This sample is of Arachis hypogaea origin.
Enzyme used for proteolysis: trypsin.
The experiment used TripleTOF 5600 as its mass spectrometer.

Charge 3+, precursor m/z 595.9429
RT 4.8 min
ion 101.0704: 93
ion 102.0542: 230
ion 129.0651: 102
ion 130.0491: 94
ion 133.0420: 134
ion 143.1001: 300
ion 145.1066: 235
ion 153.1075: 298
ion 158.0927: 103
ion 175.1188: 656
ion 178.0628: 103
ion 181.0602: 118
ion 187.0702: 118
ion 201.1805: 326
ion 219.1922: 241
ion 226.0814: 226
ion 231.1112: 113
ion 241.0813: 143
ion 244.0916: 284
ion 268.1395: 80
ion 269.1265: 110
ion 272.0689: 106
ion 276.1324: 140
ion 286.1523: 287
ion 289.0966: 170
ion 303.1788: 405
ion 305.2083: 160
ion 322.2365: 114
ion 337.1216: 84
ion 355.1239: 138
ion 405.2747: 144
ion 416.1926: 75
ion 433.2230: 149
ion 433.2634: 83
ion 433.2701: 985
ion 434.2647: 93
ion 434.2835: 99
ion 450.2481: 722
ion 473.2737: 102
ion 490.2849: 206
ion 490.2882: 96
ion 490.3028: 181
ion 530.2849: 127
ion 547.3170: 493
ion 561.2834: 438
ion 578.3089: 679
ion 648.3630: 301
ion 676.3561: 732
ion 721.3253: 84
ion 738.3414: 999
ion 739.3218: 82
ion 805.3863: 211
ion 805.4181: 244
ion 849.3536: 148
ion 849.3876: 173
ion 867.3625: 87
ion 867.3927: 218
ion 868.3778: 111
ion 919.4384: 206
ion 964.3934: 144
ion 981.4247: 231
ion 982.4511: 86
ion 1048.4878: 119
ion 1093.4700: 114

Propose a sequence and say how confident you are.
(itraq8)-QGGEENEC(cam)QFQR (firm)

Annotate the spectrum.
y1 175.1188
y2 303.1788
y3 450.2481
y4 578.3089
y5 738.3414
y6 867.3927
y7 981.4247
b1 433.2701
b2 490.2882
b3 547.3170
b4 676.3561
b5 805.3863
b6 919.4384
b7 1048.4878
y1-NH3 158.0927
y2-NH3 286.1523
y3-NH3 433.2230
y4-NH3 561.2834
y6-H2O 849.3536
y7-NH3 964.3934
b2-NH3 473.2737
b3-NH3 530.2849
a1 405.2747
a4 648.3630
int(GE) 187.0702
int(EN-H2O) 226.0814
int(EN) 244.0916
int(C(cam)Q) 289.0966
imm Q 101.0704
imm E 102.0542
imm C(cam) 133.0420

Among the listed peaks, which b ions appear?
b1, b2, b3, b4, b5, b6 and b7.

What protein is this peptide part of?
Iso-Ara h3 (Q0GM57), residues 25 to 36 (shared; other genes: 2).

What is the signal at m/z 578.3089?
m/z 578.3089 is labelled y4, which refers to the last 4 residues (QFQR), charge 1+.

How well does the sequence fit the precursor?
We calculate m/z 595.9424, so the error is +0.8 ppm.